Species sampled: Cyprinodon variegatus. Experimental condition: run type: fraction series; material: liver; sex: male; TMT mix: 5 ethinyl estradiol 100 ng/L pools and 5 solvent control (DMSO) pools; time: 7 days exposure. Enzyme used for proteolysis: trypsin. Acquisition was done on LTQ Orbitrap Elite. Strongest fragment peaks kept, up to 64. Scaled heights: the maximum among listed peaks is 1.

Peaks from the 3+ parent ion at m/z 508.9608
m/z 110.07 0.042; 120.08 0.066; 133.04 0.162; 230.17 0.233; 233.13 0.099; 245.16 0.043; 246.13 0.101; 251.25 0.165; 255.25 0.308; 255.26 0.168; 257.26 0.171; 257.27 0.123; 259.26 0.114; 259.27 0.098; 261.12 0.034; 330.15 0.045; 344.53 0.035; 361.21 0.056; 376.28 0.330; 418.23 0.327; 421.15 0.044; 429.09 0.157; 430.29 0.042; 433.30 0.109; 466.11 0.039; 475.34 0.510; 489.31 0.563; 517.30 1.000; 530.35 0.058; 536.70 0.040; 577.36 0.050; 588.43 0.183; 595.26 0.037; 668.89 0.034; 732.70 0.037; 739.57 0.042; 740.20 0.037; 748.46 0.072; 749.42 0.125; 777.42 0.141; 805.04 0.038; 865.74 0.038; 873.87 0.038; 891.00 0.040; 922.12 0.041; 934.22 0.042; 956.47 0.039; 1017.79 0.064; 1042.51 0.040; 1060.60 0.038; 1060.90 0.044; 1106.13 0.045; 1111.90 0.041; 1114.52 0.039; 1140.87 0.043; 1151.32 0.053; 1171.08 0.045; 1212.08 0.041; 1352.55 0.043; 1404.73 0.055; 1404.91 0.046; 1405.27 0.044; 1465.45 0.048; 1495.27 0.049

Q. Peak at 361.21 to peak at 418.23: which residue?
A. That is a gap of 57.02, so it matches glycine (G) (residue mass 57.02).

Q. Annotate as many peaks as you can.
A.
m/z 376.28: y1
m/z 475.34: y2
m/z 588.43: y3
m/z 748.46: y4
m/z 361.21: b1
m/z 418.23: b2
m/z 517.30: b3
m/z 777.42: b5
m/z 489.31: a3
m/z 749.42: a5
m/z 233.13: int. PY-CO
m/z 261.12: int. PY
m/z 421.15: int. PYC[+57.0215]
m/z 133.04: C(cam) immonium
m/z 230.17: intact tag

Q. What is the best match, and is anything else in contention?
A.
1. [+229.1629]-MGVPYC[+57.0215]IVK[+229.1629] - 99%